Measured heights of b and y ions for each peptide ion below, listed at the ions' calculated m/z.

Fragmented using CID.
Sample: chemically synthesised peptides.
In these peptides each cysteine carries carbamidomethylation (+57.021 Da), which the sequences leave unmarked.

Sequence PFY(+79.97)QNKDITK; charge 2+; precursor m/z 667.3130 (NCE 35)
245.128 9 b2
248.160 12 y2
302.687 1 y5^2+
361.245 29 y3
423.738 2 y7^2+
429.681 2 b6^2+
476.271 21 y4
487.194 14 b7^2+
488.158 23 b3
543.736 14 b8^2+
545.252 25 y8^2+
594.260 13 b9^2+
604.366 14 y5
616.217 25 b4
618.787 100 y9^2+
718.409 14 y6
730.260 12 b5
846.468 11 y7
858.355 20 b6
973.382 38 b7
1086.466 38 b8
1089.498 35 y8
1187.513 22 b9
1236.566 5 y9

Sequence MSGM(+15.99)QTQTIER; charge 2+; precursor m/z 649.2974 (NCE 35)
219.080 6 b2
276.101 67 b3
304.162 4 y2
417.246 4 y3
423.137 25 b4
438.233 6 y7^2+
511.750 12 y8^2+
518.293 84 y4
540.261 78 y9^2+
551.195 24 b5
583.777 78 y10^2+
747.400 63 y6
780.302 18 b7
875.458 100 y7
994.433 2 b9
1022.494 41 y8
1079.515 33 y9
1166.547 16 y10

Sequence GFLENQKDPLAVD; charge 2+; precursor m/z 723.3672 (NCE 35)
233.113 3 y2
318.181 1 b3
447.224 2 b4
514.287 4 y5
515.254 1 b9^2+
564.780 2 y10^2+
571.796 3 b10^2+
607.314 23 b11^2+
621.322 14 y11^2+
656.848 100 b12^2+
689.325 3 b6
694.856 10 y12^2+
757.409 4 y7
817.420 3 b7
885.468 2 y8
932.447 7 b8
999.511 3 y9
1128.553 2 y10
1142.584 7 b10
1213.621 11 b11

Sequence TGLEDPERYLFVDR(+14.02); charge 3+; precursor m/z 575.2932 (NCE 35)
189.135 3 y1
272.160 8 b3
275.653 2 y4^2+
304.162 3 y2
332.195 2 y5^2+
401.203 8 b4
403.230 18 y3
449.717 5 b8^2+
491.777 6 y7^2+
516.230 18 b5
531.249 21 b9^2+
550.298 58 y4
556.298 6 y8^2+
587.791 24 b10^2+
604.825 43 y9^2+
661.325 13 b11^2+
662.338 59 y10^2+
663.382 9 y5
710.859 1 b12^2+
726.859 100 y11^2+
742.325 3 b7
768.372 2 b13^2+
783.402 53 y12^2+
811.912 11 y13^2+
826.446 2 y6
898.427 2 b8
1061.490 4 b9
1174.574 2 b10

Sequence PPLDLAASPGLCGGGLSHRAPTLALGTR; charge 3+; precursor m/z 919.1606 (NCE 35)
308.197 3 b3
423.224 26 b4
536.308 7 b5
596.849 2 y11^2+
607.345 6 b6
640.365 1 y12^2+
678.382 6 b7
725.418 1 y14^2+
731.441 1 y7
753.929 2 y15^2+
765.414 7 b8
782.439 8 y16^2+
828.494 4 y8
850.925 2 b18^2+
862.467 7 b9
899.531 12 y9
928.975 1 b19^2+
947.507 7 y19^2+
964.494 6 b20^2+
996.034 100 y20^2+
1013.020 1 b21^2+
1032.572 2 b11
1039.550 61 y21^2+
1075.068 67 y22^2+
1110.587 63 y23^2+
1120.086 2 b23^2+
1155.605 2 b24^2+
1167.129 67 y24^2+
1192.603 1 b12
1212.147 2 b25^2+
1224.642 24 y25^2+
1240.658 1 b26^2+
1281.184 17 y26^2+
1291.181 3 b27^2+
1329.711 11 y27^2+

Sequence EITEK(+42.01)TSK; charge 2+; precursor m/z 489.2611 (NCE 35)
147.113 5 y1
234.145 19 y2
243.134 9 b2
317.674 3 y5^2+
335.193 43 y3
344.182 1 b3
368.198 100 y6^2+
416.208 1 b7^2+
424.740 7 y7^2+
473.224 4 b4
505.298 61 y4
634.341 36 y5
643.330 2 b5
735.388 53 y6
744.377 1 b6
831.409 2 b7
848.472 3 y7